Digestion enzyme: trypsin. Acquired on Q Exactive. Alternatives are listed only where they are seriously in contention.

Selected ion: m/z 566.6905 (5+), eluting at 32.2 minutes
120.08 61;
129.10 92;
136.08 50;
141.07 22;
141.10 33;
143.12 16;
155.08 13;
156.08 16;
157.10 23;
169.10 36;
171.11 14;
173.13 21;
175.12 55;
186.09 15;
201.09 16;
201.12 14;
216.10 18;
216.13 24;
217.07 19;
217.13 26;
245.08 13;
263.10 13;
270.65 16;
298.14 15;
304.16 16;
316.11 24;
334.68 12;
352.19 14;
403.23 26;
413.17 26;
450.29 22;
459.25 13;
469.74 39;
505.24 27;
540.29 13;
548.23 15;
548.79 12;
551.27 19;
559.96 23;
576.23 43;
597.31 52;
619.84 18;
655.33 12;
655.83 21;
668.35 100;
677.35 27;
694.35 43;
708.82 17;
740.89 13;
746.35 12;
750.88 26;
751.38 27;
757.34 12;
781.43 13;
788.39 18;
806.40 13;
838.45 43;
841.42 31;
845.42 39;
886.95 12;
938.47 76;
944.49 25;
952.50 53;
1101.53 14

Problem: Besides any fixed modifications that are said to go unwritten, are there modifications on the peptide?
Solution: No, there is none to report.

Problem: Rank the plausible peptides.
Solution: VGGPFSKDGVIGSQFDASKNGIAGHVER
Confidence in the match: confident

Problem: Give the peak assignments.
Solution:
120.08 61 imm(F);
129.10 92 a2;
136.08 50 unassigned;
141.07 22 unassigned;
141.10 33 unassigned;
143.12 16 internal-IG-CO;
155.08 13 internal-GP;
156.08 16 unassigned;
157.10 23 b2;
169.10 36 unassigned;
171.11 14 internal-IG;
173.13 21 unassigned;
175.12 55 y1;
186.09 15 unassigned;
201.09 16 unassigned;
201.12 14 unassigned;
216.10 18 internal-SQ;
216.13 24 internal-SK;
217.07 19 unassigned;
217.13 26 unassigned;
245.08 13 unassigned;
263.10 13 internal-FD;
270.65 16 y4++;
298.14 15 unassigned;
304.16 16 y2;
316.11 24 unassigned;
334.68 12 y6++;
352.19 14 unassigned;
403.23 26 y3;
413.17 26 unassigned;
450.29 22 unassigned;
459.25 13 unassigned;
469.74 39 unassigned;
505.24 27 unassigned;
540.29 13 y4;
548.23 15 unassigned;
548.79 12 unassigned;
551.27 19 unassigned;
559.96 23 unassigned;
576.23 43 unassigned;
597.31 52 y5;
619.84 18 y12++;
655.33 12 unassigned;
655.83 21 unassigned;
668.35 100 y6;
677.35 27 y13++;
694.35 43 unassigned;
708.82 17 unassigned;
740.89 13 unassigned;
746.35 12 unassigned;
750.88 26 y14++;
751.38 27 y14++ isotope;
757.34 12 unassigned;
781.43 13 y7;
788.39 18 b8;
806.40 13 y15-NH3++;
838.45 43 y8;
841.42 31 unassigned;
845.42 39 b9;
886.95 12 y17++;
938.47 76 unassigned;
944.49 25 b10;
952.50 53 y9;
1101.53 14 unassigned

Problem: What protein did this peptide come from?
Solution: Uncharacterized protein (AA0117_g3929, A0A4Q4NP92, Alternaria alternata), residues 76 to 103 (shared; other genes: 1).